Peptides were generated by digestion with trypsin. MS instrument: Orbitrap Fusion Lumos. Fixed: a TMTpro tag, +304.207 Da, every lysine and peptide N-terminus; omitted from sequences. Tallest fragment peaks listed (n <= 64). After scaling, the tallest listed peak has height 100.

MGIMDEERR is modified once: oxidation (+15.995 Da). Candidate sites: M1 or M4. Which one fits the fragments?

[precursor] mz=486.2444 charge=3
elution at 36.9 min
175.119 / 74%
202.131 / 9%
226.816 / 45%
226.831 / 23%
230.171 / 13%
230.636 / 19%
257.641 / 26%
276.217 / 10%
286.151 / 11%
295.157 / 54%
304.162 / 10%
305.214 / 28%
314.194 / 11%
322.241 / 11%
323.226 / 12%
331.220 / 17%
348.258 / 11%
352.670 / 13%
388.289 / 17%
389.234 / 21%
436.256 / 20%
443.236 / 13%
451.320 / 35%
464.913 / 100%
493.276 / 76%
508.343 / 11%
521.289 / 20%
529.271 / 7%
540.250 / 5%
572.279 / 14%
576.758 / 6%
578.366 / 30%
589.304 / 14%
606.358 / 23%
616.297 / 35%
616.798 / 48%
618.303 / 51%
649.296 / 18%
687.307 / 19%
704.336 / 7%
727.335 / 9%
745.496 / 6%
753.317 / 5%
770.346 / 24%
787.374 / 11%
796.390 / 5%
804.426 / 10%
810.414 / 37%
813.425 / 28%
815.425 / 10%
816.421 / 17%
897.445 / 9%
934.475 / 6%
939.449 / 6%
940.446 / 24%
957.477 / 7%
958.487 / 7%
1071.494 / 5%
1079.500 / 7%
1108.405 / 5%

Putting the modification on M4 matches b1 at 436.256, b2 at 493.276 and b3 at 606.358; putting it on M1 does not. MGIM(+15.99)DEERR, with M4 as the site.

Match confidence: high
Marked peaks:
175.119	y1
230.636	y3^2
286.151	y4-H2O^2
295.157	y4^2
305.214	tag ion
314.194	y2-NH3
331.220	y2
352.670	y5^2
436.256	b1
443.236	y3-NH3
464.913	parent-CH4SO^3
493.276	b2
572.279	y4-NH3
578.366	a3
589.304	y4
606.358	b3
687.307	y5-NH3
704.336	y5
787.374	y6-CH4SO
804.426	b5-CH4SO
957.477	y8-CH4SO
958.487	y8-CH4SO+i